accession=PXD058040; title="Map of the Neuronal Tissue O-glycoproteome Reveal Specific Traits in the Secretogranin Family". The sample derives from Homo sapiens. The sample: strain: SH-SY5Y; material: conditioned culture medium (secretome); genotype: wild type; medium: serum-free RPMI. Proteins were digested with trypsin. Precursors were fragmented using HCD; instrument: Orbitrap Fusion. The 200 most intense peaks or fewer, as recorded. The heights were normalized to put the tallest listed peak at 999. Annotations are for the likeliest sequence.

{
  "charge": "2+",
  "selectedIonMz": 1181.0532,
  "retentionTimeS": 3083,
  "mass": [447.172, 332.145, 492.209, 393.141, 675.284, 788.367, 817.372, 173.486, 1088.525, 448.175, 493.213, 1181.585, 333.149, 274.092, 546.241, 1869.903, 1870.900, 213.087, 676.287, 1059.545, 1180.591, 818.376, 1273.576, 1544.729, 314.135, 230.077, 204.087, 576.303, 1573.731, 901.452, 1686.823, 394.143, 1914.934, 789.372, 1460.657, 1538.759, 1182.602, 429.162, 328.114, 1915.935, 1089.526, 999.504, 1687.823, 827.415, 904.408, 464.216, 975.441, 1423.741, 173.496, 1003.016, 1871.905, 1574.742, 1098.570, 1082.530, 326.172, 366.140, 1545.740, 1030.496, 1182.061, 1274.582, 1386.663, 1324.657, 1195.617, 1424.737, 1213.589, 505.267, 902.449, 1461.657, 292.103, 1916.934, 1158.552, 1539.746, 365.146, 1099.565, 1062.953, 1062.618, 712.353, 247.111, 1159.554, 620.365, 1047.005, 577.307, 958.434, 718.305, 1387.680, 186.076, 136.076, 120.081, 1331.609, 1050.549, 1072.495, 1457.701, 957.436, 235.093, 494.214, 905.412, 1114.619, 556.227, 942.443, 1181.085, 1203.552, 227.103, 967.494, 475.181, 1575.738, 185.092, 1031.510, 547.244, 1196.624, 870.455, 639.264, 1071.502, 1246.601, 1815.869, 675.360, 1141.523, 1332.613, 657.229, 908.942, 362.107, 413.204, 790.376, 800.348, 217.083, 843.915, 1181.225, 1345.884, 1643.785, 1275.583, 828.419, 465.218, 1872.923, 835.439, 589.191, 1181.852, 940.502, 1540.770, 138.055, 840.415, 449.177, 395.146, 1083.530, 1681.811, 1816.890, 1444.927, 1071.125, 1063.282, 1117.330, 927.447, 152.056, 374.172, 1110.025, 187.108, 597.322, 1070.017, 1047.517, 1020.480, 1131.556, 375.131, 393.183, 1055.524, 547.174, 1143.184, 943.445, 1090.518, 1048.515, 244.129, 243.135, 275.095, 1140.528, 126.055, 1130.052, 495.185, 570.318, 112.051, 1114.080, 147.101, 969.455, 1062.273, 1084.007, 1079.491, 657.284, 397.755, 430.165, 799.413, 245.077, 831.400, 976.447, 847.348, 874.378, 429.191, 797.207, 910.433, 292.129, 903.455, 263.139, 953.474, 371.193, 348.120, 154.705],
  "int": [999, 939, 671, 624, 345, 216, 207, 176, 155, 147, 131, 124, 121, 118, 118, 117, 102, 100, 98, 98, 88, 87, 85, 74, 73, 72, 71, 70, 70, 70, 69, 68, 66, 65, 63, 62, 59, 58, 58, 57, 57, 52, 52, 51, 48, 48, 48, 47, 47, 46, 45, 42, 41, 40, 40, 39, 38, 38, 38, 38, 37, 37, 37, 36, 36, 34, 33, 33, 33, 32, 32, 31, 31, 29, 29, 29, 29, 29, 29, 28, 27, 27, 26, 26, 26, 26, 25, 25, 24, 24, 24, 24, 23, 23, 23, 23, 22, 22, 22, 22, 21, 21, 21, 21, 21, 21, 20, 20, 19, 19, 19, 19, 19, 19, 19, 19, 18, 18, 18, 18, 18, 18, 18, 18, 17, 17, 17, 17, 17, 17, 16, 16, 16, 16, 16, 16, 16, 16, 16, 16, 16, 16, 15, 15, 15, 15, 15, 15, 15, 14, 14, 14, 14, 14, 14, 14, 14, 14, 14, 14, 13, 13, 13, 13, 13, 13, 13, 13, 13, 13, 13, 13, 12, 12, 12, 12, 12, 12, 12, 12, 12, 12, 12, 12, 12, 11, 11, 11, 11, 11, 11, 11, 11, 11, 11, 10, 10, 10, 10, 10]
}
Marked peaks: 235.093 is y2 +DT | 332.145 is y3 +P | 447.172 is y4 +D | 546.241 is y5 +V | 675.284 is y6 +E | 788.367 is y7 +I | 901.452 is y8 +I | 1030.496 is y9 +E | 1158.552 is y10 +Q | 1273.576 is y11 +D | 1386.663 is y12 +L | 1457.701 is y13 +A | 1544.729 is y14 +S | 1869.903 is y17 +PEV | 230.077 is b2 +DN | 393.141 is b3 +Y | 492.209 is b4 +V | 718.305 is b6 +PE | 817.372 is b7 +V | 904.408 is b8 +S | 975.441 is b9 +A | 1088.525 is b10 +L | 1203.552 is b11 +D | 1331.609 is b12 +Q | 1460.657 is b13 +E | 1573.731 is b14 +I | 1686.823 is b15 +I | 1815.869 is b16 +E | 1914.934 is b17 +V | 217.083 is y2-H2O | 314.135 is y3-H2O | 429.162 is y4-H2O | 1141.523 is y10-NH3 | 375.131 is b3-H2O | 475.181 is b4-NH3 | 800.348 is b7-NH3 | 957.436 is b9-H2O | 1071.502 is b10-NH3 | 365.146 is a3 | 464.216 is a4 | 1545.740 is a14 | 185.092 is internal DP-CO | 187.108 is internal VS | 213.087 is internal DP | 227.103 is internal PE | 243.135 is internal EI | 263.139 is internal YV | 326.172 is internal VPE | 328.114 is internal DPD | 371.193 is internal QEI | 413.204 is internal PEVS | 597.322 is internal PEVSAL | 136.076 is imm. Y | 333.149 is y3 13C | 394.143 is b3 13C | 395.146 is b3 13C2 | 430.165 is y4-H2O 13C | 448.175 is y4 13C | 449.177 is y4 13C2 | 465.218 is a4 13C | 493.213 is b4 13C | 494.214 is b4 13C2 | 547.244 is y5 13C | 676.287 is y6 13C | 789.372 is y7 13C | 790.376 is y7 13C2 | 818.376 is b7 13C | 902.449 is y8 13C | 903.455 is y8 13C2 | 905.412 is b8 13C | 958.434 is b9-H2O 13C | 976.447 is b9 13C | 1089.526 is b10 13C | 1159.554 is y10 13C | 1274.582 is y11 13C | 1275.583 is y11 13C2 | 1332.613 is b12 13C | 1461.657 is b13 13C | 1574.742 is b14 13C | 1575.738 is b14 13C2 | 1687.823 is b15 13C | 1870.900 is y17 13C | 1871.905 is y17 13C2 | 1872.923 is y17 13C3 | 1915.935 is b17 13C | 1916.934 is b17 13C2
Leading candidate: DNYVPEVSALDQEIIEVDPDT
Posterior probability: 99%
Mods: none | Elemental formula: C102H157N23O41 | Calculated monoisotopic mass: 2360.0907 Da | Precursor error: +0.5 ppm | Explained intensity: 72% | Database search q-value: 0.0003 | Specificity: one end was not made by the enzyme